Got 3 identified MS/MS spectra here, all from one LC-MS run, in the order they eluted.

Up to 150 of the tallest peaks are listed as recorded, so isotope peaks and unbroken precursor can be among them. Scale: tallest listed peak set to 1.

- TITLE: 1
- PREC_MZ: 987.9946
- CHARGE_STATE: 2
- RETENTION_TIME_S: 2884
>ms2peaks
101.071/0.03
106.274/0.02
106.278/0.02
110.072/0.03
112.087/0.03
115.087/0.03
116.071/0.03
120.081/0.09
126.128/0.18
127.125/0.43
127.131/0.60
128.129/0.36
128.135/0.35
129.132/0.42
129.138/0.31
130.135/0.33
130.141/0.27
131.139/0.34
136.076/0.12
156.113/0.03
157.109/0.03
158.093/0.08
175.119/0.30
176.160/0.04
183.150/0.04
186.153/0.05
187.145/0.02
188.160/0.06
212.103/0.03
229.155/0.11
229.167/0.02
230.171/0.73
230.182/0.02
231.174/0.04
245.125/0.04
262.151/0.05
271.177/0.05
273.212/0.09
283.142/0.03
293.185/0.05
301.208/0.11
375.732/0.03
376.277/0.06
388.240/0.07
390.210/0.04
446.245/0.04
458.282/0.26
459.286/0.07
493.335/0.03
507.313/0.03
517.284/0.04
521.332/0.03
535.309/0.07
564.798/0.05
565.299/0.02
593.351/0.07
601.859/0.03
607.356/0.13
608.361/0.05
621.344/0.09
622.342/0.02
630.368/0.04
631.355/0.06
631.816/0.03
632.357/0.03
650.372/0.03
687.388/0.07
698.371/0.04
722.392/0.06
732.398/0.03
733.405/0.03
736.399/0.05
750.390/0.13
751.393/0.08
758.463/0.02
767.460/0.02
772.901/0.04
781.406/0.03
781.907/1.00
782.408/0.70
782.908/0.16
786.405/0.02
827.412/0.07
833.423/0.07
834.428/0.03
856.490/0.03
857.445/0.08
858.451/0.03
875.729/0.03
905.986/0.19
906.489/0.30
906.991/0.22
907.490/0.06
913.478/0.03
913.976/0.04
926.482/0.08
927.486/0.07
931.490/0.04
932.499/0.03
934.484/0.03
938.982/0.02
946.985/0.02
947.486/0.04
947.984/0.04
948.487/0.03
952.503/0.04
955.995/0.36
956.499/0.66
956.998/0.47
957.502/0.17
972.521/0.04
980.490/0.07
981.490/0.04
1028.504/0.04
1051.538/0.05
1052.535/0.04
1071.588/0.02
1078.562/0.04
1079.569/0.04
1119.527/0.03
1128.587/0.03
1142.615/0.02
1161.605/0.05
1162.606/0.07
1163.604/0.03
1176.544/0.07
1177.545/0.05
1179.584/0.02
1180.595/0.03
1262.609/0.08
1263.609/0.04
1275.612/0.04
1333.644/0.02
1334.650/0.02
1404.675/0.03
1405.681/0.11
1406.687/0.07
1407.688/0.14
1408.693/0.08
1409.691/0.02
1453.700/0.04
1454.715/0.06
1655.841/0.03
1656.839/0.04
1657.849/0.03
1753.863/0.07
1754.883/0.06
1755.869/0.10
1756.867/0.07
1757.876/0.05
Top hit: (tmt)-K(succ)YEM(ox)FAQTLQQSR 90%
Precursor error: +1.4 ppm
Bond coverage: 10 of 12
Taxon: Mus musculus
Interpreted peaks: Q immonium = 101.07, R-NH3 immonium = 112.09, F immonium = 120.08, reporter = 126.13, reporter = 127.13, reporter = 127.13, reporter = 128.13, reporter = 128.14, reporter = 129.13, reporter = 129.14, reporter = 130.14, reporter = 130.14, reporter = 131.14, Y immonium = 136.08, y1-H2O = 157.11, y1-NH3 = 158.09, y1 = 175.12, tag ion = 230.17, tag ion iso1 = 231.17, y2-NH3 = 245.13, y2 = 262.15, y3 = 390.21, b1 = 458.28, b1 iso1 = 459.29, a2 = 593.35, b2 = 621.34, b2 iso1 = 622.34, y5 = 631.36, y5 iso1 = 632.36, a3 = 722.39, y6 = 732.40, b3 = 750.39, b3 iso1 = 751.39, b4-CH4SO = 833.42, b4-CH4SO iso1 = 834.43, y8-H2O = 913.48, y8 = 931.49, y8 iso1 = 932.50, p-CH4SO 2+ = 956.00, p-CH4SO 2+ iso1 = 956.50, p-CH4SO 2+ iso2 = 957.00, p-CH4SO 2+ iso3 = 957.50, b5-CH4SO = 980.49, b5-CH4SO iso1 = 981.49, y9 = 1078.56, y9 iso1 = 1079.57, y10-CH4SO = 1161.61, y10-CH4SO iso1 = 1162.61, y10-CH4SO iso2 = 1163.60, b7-CH4SO = 1179.58, y12-CH4SO = 1453.70, y12-CH4SO iso1 = 1454.72

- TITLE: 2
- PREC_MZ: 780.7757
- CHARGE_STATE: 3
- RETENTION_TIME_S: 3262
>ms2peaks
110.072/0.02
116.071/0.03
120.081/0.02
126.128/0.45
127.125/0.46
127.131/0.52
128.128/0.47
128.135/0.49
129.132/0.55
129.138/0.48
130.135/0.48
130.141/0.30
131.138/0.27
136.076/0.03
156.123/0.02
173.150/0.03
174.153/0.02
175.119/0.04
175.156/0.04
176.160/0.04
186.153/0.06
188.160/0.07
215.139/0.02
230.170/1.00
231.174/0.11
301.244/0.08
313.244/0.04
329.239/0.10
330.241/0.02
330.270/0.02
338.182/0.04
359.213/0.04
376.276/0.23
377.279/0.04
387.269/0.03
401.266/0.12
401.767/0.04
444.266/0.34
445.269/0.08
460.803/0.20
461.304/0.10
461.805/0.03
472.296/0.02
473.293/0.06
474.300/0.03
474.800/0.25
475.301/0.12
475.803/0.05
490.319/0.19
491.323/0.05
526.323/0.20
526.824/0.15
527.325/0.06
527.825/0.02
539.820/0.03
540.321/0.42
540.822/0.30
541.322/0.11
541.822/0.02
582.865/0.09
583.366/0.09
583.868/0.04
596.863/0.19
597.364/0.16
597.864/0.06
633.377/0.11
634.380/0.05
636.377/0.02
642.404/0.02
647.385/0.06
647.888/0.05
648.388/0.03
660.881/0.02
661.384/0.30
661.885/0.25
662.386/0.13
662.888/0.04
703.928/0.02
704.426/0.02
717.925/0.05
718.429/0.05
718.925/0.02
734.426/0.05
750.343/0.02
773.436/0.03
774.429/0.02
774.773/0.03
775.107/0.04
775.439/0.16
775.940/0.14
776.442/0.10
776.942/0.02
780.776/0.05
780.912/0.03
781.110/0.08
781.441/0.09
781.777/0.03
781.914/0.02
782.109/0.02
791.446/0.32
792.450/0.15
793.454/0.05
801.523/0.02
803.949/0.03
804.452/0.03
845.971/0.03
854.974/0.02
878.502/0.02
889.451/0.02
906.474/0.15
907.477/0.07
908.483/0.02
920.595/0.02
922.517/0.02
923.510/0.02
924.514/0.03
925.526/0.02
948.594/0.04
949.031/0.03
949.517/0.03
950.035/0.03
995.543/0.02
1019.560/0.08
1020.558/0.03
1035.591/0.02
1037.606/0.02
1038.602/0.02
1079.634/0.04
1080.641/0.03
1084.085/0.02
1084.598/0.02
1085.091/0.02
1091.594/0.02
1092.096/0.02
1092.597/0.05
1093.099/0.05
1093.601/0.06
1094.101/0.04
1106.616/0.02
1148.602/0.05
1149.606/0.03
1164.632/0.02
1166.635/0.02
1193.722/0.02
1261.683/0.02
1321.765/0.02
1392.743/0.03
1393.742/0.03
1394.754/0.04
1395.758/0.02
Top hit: (tmt)-VDK(tmt)FMIELDGTE(me)NK(tmt) 90%
Precursor error: +1.6 ppm
Bond coverage: 13 of 13
Taxon: Mus musculus
Interpreted peaks: F immonium = 120.08, reporter = 126.13, reporter = 127.13, reporter = 127.13, reporter = 128.13, reporter = 128.14, reporter = 129.13, reporter = 129.14, reporter = 130.14, reporter = 130.14, reporter = 131.14, tag ion = 230.17, tag ion iso1 = 231.17, a1 = 301.24, b1 = 329.24, b1 iso1 = 330.24, y1 = 376.28, y1 iso1 = 377.28, b3 2+ = 401.27, b3 2+ iso1 = 401.77, b2 = 444.27, b2 iso1 = 445.27, y2-NH3 = 473.29, y2-NH3 iso1 = 474.30, b4 2+ = 474.80, b4 2+ iso1 = 475.30, b4 2+ iso2 = 475.80, y2 = 490.32, y2 iso1 = 491.32, b5 2+ = 540.32, b5 2+ iso1 = 540.82, b5 2+ iso2 = 541.32, b5 2+ iso3 = 541.82, b6 2+ = 596.86, b6 2+ iso1 = 597.36, b6 2+ iso2 = 597.86, y3 = 633.38, y3 iso1 = 634.38, internal-K(tmt)FM = 636.38, b7 2+ = 661.38, b7 2+ iso1 = 661.89, b7 2+ iso2 = 662.39, b7 2+ iso3 = 662.89, b8 2+ = 717.93, b8 2+ iso1 = 718.43, b8 2+ iso2 = 718.93, y4 = 734.43, y5-H2O = 773.44, p-H2O 3+ = 774.77, p-H2O 3+ iso1 = 775.11, b9 2+ = 775.44, b9 2+ iso1 = 775.94, b9 2+ iso2 = 776.44, b9 2+ iso3 = 776.94, p 3+ = 780.78, p 3+ iso1 = 781.11, p 3+ iso2 = 781.44, p 3+ iso3 = 781.78, y5 = 791.45, y5 iso1 = 792.45, y5 iso2 = 793.45, b3 = 801.52, b10 2+ = 803.95, b10 2+ iso1 = 804.45, y6-NH3 = 889.45, y6 = 906.47, y6 iso1 = 907.48, y6 iso2 = 908.48, a4 = 920.60, b4 = 948.59, y12 2+ = 949.03, y7 = 1019.56, y7 iso1 = 1020.56, b5 = 1079.63, b5 iso1 = 1080.64, y8 = 1148.60, y8 iso1 = 1149.61, y9 = 1261.68, b7 = 1321.77

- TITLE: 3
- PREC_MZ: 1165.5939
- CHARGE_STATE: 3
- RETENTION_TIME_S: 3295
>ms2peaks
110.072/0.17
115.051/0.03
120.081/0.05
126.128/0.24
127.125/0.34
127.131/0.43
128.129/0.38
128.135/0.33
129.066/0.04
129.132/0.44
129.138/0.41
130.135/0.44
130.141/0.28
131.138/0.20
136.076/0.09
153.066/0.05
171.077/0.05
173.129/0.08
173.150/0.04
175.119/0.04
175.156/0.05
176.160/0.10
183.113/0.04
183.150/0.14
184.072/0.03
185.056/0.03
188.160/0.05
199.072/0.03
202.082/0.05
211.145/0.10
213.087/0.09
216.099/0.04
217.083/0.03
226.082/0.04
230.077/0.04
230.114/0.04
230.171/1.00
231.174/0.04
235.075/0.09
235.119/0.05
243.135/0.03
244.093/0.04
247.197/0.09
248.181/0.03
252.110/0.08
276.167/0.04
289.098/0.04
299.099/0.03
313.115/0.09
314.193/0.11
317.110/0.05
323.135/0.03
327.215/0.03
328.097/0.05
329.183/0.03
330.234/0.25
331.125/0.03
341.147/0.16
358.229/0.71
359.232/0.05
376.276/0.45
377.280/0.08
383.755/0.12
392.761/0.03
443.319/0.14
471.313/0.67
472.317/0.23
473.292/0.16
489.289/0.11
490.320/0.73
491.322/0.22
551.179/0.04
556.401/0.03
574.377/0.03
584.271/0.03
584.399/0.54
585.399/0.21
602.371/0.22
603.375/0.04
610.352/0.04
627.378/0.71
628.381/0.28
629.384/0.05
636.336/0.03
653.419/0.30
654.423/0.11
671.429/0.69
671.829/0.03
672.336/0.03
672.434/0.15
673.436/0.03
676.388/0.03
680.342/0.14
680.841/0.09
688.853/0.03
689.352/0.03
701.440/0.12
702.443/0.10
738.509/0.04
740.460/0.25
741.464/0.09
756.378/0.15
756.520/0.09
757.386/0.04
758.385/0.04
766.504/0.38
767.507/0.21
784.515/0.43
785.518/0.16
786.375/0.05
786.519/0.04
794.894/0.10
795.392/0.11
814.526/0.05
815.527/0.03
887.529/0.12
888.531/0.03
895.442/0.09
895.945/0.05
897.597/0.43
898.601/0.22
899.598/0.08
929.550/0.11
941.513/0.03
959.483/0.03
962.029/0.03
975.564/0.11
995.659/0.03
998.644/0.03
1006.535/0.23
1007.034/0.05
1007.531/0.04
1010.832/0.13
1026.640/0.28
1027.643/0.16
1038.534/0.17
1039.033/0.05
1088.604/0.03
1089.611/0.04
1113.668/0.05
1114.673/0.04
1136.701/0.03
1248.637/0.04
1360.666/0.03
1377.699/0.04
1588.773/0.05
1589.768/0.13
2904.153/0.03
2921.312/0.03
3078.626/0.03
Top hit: (tmt)-QIISILESM(ox)SNDTNLPDQC(cam)NSFLHNK(tmt) isolated at M+2 95%
Bond coverage: 17 of 25
Taxon: Mus musculus
Interpreted peaks: H immonium = 110.07, F immonium = 120.08, reporter = 126.13, reporter = 127.13, reporter = 127.13, reporter = 128.13, reporter = 128.14, reporter = 129.13, reporter = 129.14, reporter = 130.14, reporter = 130.14, reporter = 131.14, internal-LP-CO = 183.15, internal-SN-H2O = 184.07, internal-ES-H2O = 199.07, internal-SN = 202.08, internal-LP = 211.15, internal-PD = 213.09, internal-TN = 216.10, internal-ES = 217.08, internal-ND = 230.08, tag ion = 230.17, tag ion iso1 = 231.17, internal-SM(ox) = 235.08, internal-LE = 243.14, internal-DQ = 244.09, internal-HN = 252.11, internal-QC(cam) = 289.10, internal-SND-H2O = 299.10, internal-NDT-H2O = 313.12, y3 2+ = 314.19, internal-SND = 317.11, internal-TNL = 329.18, a1 = 330.23, internal-NDT = 331.13, internal-PDQ = 341.15, b1 = 358.23, b1 iso1 = 359.23, y1 = 376.28, y1 iso1 = 377.28, a2 = 443.32, b2 = 471.31, b2 iso1 = 472.32, y2-NH3 = 473.29, y2 = 490.32, y2 iso1 = 491.32, a3 = 556.40, b3 = 584.40, b3 iso1 = 585.40, y3-NH3 = 610.35, y3 = 627.38, y3 iso1 = 628.38, y3 iso2 = 629.38, b4-H2O = 653.42, b4-H2O iso1 = 654.42, b4 = 671.43, b4 iso1 = 672.43, b4 iso2 = 673.44, y9-NH3 2+ = 680.34, y9-NH3 2+ iso1 = 680.84, y9 2+ = 688.85, y9 2+ iso1 = 689.35, y4 = 740.46, y4 iso1 = 741.46, a5 = 756.52, b5-H2O = 766.50, b5-H2O iso1 = 767.51, b5 = 784.52, b5 iso1 = 785.52, y11-NH3 2+ = 786.38, b5 iso2 = 786.52, y11 2+ = 794.89, y11 2+ iso1 = 795.39, y5 = 887.53, y5 iso1 = 888.53, b6 = 897.60, b6 iso1 = 898.60, b6 iso2 = 899.60, a7 = 998.64, b7 = 1026.64, b7 iso1 = 1027.64, y7 = 1088.60, y7 iso1 = 1089.61, b8 = 1113.67, b8 iso1 = 1114.67, y8 = 1248.64, y11 = 1588.77, y11 iso1 = 1589.77

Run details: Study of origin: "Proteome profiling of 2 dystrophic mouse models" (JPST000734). Sample from Mus musculus. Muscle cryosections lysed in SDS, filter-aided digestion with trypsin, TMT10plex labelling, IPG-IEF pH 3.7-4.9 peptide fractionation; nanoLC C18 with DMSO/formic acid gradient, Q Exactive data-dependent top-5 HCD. Sample details: strain: C57BL/6 background; material: tibialis anterior muscle; health: mixed: healthy and Duchenne muscular dystrophy models; time: 16 weeks of age; multiplexed genotypes: wild type, mdx, mdx52 (3 mice each); fraction: IEF fraction 53. The digest was prepared with trypsin. Fragmentation: HCD; instrument: Q Exactive.